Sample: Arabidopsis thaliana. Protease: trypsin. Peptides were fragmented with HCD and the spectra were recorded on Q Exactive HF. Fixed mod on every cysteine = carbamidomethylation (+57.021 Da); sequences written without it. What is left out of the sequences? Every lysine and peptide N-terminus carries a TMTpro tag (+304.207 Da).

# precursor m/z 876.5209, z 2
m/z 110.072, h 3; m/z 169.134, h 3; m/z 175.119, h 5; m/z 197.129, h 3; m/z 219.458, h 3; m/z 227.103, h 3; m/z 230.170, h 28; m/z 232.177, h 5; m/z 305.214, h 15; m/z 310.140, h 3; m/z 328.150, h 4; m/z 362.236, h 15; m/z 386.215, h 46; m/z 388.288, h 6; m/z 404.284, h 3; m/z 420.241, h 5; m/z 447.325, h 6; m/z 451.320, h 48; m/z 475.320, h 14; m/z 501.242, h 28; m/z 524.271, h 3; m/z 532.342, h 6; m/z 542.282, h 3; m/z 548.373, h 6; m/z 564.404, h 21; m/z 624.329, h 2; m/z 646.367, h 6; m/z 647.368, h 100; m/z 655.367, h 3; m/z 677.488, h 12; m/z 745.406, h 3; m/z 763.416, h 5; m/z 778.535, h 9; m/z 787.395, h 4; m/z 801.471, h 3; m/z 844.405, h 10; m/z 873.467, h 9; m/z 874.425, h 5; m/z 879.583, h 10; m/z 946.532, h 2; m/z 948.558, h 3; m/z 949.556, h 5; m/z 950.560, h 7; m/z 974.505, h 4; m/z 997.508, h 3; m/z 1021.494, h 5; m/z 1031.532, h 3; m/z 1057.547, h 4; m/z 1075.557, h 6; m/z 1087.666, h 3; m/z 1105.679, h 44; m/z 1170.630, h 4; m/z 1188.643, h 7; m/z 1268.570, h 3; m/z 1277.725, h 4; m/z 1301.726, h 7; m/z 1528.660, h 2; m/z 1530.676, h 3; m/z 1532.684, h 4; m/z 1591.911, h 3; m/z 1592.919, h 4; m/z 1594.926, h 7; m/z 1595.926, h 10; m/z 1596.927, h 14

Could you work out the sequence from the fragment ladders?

At charge 2+, a precursor m/z of 876.5209 gives a neutral mass of 1751.027 Da.

The y-ion series, read from the C-terminus, with a start of 19.018 (water plus a proton):
y1 451.320: +432.302 = K(+304.21)
y2 564.404: +113.084 = L/I
y3 677.488: +113.084 = L/I
y4 778.535: +101.047 = T
y5 879.583: +101.048 = T
y7 1105.679: +226.096 = tentatively E + P, order unknown
y9 1277.725: +172.046 = tentatively D + G, order unknown
From the last y ion up to MH+: 474.31 = tentatively A + V, or G + L/I, after taking off the terminal +304.21, order unknown

b ladder from the N-terminus, baseline proton = 1.007:
b1 362.236: +361.229 = G with the terminal +304.21
b2 475.320: +113.084 = L/I
b3 532.342: +57.022 = G
b4 647.368: +115.026 = D
b6 873.467: +226.099 = tentatively E + P, order unknown
b7 974.505: +101.038 = T
b8 1075.557: +101.052 = T
b9 1188.643: +113.086 = L/I
b10 1301.726: +113.083 = L/I
Step from the last b ion to MH+ less water: 432.30 = K(+304.21)

So far the sequence reads GLGD{226.099}TTLLK, with masses in place of the unread parts. I and L are not distinguished.

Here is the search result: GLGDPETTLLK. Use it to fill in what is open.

- PE: calculated 226.095, observed 226.099
The whole peptide comes to 1751.033 Da, against 1751.027 measured.

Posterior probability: 99%
Peak identities: 227.103 is internal PE, 305.214 is tag ion, 310.140 is internal PET-H2O, 328.150 is internal PET, 362.236 is b1, 447.325 is a2, 451.320 is y1, 475.320 is b2, 532.342 is b3, 542.282 is internal PETTL, 564.404 is y2, 647.368 is b4, 655.367 is internal PETTLL, 677.488 is y3, 778.535 is y4, 873.467 is b6, 879.583 is y5, 974.505 is b7, 1057.547 is b8-H2O, 1075.557 is b8, 1087.666 is y7-H2O, 1105.679 is y7, 1170.630 is b9-H2O, 1188.643 is b9, 1277.725 is y9, 1301.726 is b10